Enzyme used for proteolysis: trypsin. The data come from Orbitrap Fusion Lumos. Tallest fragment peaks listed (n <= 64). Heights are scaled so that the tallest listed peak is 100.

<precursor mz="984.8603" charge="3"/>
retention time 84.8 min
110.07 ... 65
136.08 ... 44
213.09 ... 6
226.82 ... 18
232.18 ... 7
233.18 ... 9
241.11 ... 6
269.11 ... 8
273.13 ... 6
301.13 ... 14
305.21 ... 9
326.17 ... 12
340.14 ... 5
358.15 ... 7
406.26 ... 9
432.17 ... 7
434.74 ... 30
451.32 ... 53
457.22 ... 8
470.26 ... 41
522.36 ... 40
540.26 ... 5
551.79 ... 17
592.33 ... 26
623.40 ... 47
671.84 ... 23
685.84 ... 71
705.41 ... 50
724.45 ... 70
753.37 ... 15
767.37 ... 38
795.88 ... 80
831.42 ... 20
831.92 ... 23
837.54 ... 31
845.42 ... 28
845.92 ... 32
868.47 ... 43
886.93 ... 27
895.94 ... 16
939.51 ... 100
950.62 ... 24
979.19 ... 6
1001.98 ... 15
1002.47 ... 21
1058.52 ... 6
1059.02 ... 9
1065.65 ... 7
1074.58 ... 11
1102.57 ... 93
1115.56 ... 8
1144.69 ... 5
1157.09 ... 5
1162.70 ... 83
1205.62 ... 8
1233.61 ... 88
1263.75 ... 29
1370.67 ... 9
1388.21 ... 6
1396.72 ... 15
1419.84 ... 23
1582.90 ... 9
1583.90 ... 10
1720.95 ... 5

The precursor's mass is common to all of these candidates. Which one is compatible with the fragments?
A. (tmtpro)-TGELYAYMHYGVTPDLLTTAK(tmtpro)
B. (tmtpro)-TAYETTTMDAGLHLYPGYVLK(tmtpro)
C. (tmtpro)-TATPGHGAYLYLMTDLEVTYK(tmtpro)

(A)
A count of matched b and y ions gives 26 for A, 2 for B and 2 for C.

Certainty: secure, 99%
Peak annotations: 110.07: immonium H; 136.08: immonium Y; 213.09: int. PD; 241.11: int. MH-CO; 269.11: int. MH; 273.13: int. HY-CO; 301.13: int. HY; 305.21: intact tag; 326.17: int. PDL; 358.15: int. HYG; 406.26: b1; 432.17: int. YMH; 451.32: y1; 457.22: int. HYGV; 522.36: y2; 592.33: b3; 623.40: y3; 685.84: b9++; 705.41: b4; 724.45: y4; 767.37: b10++; 795.88: b11++; 837.54: y5; 845.42: b12++; 845.92: b12++ 13C; 868.47: b5; 886.93: b13-H2O++; 895.94: b13++; 939.51: b6; 950.62: y6; 979.19: prec-NH3+++; 1001.98: b15++; 1058.52: b16++; 1059.02: b16++ 13C; 1065.65: y7; 1074.58: a7; 1102.57: b7; 1144.69: y8-H2O; 1162.70: y8; 1205.62: a8; 1233.61: b8; 1263.75: y9; 1370.67: b9; 1419.84: y11; 1582.90: y12; 1583.90: y12 13C